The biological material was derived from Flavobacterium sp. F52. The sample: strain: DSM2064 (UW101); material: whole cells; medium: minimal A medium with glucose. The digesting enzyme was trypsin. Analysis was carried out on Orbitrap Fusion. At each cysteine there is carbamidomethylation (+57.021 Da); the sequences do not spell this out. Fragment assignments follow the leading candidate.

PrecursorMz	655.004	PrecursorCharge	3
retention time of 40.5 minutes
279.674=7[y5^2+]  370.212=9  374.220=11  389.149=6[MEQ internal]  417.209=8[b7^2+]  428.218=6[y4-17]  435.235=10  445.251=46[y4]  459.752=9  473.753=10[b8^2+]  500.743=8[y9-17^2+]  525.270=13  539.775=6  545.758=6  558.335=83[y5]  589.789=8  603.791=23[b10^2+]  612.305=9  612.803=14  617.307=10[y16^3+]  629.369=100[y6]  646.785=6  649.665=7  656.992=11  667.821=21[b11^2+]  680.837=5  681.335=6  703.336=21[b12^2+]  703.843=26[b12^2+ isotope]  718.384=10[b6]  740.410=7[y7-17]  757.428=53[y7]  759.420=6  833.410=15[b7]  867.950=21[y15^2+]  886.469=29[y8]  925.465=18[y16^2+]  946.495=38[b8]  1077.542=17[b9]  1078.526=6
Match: IDGLRYDIMEQALAQAR
How sure: 99%
Competing matches: nothing close
Elemental formula: C84H139N25O27S; Theoretical neutral mass: 1961.9993 Da; Backbone bonds with an ion: 10 of 16; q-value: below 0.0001; Source protein: Polyribonucleotide nucleotidyltransferase (pnp, A0AA94F097); Residues: 516-532; Observed mass: 1961.990 Da; Order not fixed by the main ion series: G3-Y6, A14-R17